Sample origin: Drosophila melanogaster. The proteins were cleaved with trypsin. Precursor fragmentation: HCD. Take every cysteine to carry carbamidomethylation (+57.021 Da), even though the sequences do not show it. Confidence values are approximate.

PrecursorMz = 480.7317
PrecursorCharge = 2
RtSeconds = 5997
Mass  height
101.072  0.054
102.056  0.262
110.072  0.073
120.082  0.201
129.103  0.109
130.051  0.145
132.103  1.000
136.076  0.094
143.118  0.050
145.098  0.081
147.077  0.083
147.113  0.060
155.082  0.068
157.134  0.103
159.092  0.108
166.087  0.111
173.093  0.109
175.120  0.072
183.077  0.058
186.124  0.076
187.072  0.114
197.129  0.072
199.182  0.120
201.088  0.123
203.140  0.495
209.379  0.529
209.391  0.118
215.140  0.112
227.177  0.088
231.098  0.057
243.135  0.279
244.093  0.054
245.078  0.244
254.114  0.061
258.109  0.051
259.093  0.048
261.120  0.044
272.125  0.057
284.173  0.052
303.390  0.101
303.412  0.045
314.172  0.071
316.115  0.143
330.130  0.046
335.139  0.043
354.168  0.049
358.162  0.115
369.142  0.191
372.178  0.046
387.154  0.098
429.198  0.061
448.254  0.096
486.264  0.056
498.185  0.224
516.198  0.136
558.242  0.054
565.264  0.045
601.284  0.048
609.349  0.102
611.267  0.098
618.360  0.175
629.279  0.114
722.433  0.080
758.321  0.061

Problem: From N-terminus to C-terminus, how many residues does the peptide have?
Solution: 9 amino acid residues.

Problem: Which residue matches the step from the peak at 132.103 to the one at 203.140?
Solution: The gap amounts to 71.037; the matching residue is alanine (A) at residue mass 71.037.

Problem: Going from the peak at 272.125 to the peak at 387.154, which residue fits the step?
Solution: Subtraction gives 115.029, which matches the residue mass of aspartate (D) (115.027).

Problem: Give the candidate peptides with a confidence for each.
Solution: EAADELEAL (99%)

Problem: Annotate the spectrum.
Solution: {"y1 +L": 132.103, "y2 +A": 203.140, "b2 +EA": 201.088, "b3 +A": 272.125, "b4 +D": 387.154, "b5 +E": 516.198, "b6 +L": 629.279, "b7 +E": 758.321, "y3-H2O": 314.172, "b2-H2O": 183.077, "b3-H2O": 254.114, "b4-H2O": 369.142, "b5-H2O": 498.185, "b6-H2O": 611.267, "a1": 102.056, "a2": 173.093, "a6": 601.284, "int. AAD": 258.109, "int. ADE": 316.115, "int. ELE-H2O": 354.168, "int. DEL": 358.162, "int. ELE": 372.178, "int. ADEL": 429.198}

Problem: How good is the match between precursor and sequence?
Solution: The calculated m/z comes out at 480.7297, for an error of +4.3 ppm.

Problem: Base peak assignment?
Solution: The signal at m/z 132.103 corresponds to y1, namely the last residue (L), charge 1+.

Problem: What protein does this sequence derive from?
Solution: NADH dehydrogenase [ubiquinone] 1 beta subcomplex subunit 5, mitochondrial (ND-SGDH, Q9VTU2), residues 175 to 183.

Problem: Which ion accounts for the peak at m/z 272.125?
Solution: Ion b3 is the peak at m/z 272.125: the first 3 residues (EAA), charge 1+.